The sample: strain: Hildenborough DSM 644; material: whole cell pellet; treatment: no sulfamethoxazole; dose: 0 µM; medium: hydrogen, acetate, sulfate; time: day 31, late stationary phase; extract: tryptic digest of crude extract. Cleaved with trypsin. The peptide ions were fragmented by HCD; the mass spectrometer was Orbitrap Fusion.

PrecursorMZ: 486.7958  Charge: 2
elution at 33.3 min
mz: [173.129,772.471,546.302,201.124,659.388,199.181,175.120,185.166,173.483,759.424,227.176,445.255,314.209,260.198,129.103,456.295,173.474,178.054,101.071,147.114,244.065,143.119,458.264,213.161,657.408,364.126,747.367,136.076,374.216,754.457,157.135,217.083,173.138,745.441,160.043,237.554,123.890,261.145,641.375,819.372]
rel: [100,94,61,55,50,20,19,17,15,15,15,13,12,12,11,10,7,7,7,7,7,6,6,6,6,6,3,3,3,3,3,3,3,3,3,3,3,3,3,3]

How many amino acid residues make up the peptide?
A total of 9 residues.

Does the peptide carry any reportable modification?
None to report.

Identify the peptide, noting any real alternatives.
TVLLTAQAR
Probability: 99%

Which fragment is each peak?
{"173.129": "a2", "772.471": "y7", "546.302": "y5", "201.124": "b2", "659.388": "y6", "199.181": "LL-CO internal", "175.120": "y1", "185.166": "VL-CO internal", "227.176": "LL internal", "445.255": "y4", "314.209": "b3", "101.071": "immonium Q", "213.161": "VL internal", "374.216": "y3", "754.457": "y7-H2O", "641.375": "y6-H2O"}

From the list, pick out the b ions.
b2 and b3.

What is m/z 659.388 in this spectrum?
For m/z 659.388, the assignment is y6: the last 6 residues (LTAQAR), charge 1+.

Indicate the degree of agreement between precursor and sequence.
+0.7 ppm, based on a calculated m/z of 486.7955.